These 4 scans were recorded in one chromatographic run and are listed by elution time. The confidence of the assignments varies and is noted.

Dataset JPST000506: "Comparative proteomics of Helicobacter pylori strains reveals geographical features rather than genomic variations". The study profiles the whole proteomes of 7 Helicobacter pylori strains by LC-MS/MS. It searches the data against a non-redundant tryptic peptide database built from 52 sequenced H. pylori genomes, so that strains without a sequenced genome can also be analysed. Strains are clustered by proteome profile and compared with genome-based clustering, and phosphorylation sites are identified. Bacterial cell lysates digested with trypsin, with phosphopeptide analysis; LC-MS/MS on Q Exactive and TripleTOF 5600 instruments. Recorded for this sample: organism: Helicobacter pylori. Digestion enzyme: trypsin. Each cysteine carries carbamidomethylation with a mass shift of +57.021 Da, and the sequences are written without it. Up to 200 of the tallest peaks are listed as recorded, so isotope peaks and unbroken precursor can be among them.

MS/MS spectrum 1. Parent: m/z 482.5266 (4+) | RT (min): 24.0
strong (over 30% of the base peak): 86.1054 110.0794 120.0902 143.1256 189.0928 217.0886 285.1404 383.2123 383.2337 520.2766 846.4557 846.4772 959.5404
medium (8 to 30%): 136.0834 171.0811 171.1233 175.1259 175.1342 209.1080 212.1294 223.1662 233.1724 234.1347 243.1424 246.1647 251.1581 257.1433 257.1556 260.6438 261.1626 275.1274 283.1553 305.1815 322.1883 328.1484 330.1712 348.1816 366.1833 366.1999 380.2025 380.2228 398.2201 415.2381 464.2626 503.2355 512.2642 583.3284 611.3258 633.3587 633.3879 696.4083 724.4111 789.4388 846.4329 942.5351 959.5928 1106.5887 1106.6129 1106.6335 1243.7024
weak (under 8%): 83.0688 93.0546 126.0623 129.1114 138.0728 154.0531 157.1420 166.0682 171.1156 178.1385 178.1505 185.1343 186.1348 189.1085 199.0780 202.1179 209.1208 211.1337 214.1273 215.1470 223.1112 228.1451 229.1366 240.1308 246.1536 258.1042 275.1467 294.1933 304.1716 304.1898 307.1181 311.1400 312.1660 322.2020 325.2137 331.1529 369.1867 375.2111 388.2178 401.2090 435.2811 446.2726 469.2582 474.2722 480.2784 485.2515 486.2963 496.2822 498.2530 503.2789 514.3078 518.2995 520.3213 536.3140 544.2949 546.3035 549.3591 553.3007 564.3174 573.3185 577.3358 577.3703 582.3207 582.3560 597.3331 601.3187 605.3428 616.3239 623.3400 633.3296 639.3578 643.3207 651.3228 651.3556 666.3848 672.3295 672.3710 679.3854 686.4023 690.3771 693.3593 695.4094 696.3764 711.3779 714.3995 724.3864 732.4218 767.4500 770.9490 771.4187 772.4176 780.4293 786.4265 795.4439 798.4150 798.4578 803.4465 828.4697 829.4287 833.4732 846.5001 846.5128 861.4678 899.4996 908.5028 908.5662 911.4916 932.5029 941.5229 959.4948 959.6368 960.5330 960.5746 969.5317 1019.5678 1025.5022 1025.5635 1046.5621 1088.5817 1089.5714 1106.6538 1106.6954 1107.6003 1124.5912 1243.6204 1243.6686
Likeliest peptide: GLSELALHFLGGVLHHAR [0.99]
Modified residues: none
Monoisotopic mass: 1926.0588 Da
Error: +9.6 ppm
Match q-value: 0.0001
Source protein: Glutamine synthetase (glnA, A0A7K1P171)
Organism: Helicobacter pylori
Peak annotations:
ion	m/z
b2	171.12
y2-18	228.15
b3-18	240.13
y2	246.15
y4(2+)	260.64
int(ALH)	322.19
y3-17	366.18
y3	383.21
int(LHF)	398.22
y11(3+)	415.24
int(ALHF)	469.26
y9(2+)	480.28
y14(3+)	514.31
y4	520.28
b6-18	553.30
y5-17	616.32
y5	633.36
b7-18	666.38
b14-18(2+)	695.41
y13(2+)	714.40
y6	732.42
y14(2+)	770.95
y7-17	772.42
y7	789.44
b8-18	803.45
y8-17	829.43
y8	846.48
y9-17	942.54
y9	959.54
y10	1106.61
y11	1243.70

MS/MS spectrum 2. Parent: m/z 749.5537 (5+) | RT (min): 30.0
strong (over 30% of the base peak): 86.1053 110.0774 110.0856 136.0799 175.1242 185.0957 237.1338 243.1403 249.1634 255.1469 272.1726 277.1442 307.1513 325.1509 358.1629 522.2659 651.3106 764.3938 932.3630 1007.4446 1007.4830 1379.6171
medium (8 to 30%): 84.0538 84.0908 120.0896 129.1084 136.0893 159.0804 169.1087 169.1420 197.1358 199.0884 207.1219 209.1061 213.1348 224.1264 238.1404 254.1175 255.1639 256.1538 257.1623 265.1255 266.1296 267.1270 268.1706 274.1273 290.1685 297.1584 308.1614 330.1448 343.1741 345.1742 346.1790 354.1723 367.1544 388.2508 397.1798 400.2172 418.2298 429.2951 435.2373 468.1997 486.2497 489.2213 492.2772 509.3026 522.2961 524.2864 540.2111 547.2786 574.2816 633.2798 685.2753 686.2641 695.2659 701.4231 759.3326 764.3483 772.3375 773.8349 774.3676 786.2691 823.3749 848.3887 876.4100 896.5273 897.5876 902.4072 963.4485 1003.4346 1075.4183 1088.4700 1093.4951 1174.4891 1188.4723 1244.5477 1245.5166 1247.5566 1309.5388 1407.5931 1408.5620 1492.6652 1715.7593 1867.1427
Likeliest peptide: ASTTYIATDEDREGEAIGYHVACLIGGELESYPR [0.60]
Peak annotations:
ion	m/z
y2-17	255.15
y2	272.17
y3	435.24
y4	522.27
y5	651.31
y6	764.39
y7-17	876.41
y9	1007.48
b23-17(2+)	1247.56
b14-18	1492.67

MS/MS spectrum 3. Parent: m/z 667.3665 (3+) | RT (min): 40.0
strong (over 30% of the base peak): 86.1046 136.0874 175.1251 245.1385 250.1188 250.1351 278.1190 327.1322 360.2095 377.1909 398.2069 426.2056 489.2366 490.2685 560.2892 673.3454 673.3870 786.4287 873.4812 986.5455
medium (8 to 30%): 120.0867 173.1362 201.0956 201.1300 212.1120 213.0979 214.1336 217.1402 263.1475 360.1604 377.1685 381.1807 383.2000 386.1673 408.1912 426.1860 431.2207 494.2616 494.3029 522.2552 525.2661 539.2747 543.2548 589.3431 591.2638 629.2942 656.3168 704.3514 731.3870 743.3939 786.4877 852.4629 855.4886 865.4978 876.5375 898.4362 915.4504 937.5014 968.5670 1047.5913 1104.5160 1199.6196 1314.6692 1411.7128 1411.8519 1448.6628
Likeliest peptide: NYVLVPDNVISLLAENAR [0.90]
Modified residues: none
Monoisotopic mass: 1999.0738 Da
Error: +1.9 ppm
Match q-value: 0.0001
Source protein: UPF0763 protein HP_0664 (HP_0664, P64663)
Organism: Helicobacter pylori
Peak annotations:
ion	m/z
a2	250.12
b2	278.12
int(PDN)	327.13
b3-17	360.16
b3	377.19
int(AENA)	386.17
y4	489.24
b4	490.27
y5-17	543.25
y5	560.29
b5	589.34
y8-18	855.49
y8	873.48
b8-17	898.44
b8	915.45
y9-18	968.57
y9	986.55

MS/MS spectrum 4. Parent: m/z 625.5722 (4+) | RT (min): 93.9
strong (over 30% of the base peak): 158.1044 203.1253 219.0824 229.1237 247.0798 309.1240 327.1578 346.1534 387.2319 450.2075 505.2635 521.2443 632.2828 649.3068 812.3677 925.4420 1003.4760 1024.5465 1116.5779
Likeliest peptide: VSTATSSQGLALMVEVLYQASGMR [0.90]
Modified residues: none
Monoisotopic mass: 2498.2509 Da
Error: +3.5 ppm
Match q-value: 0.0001
Peak annotations:
ion	m/z
y3-17	346.15
y4	450.21
int(EVLY)	505.26
y5	521.24
y6-17	632.28
y6	649.31
y7	812.37
y8	925.44
b11	1003.48
b12	1116.58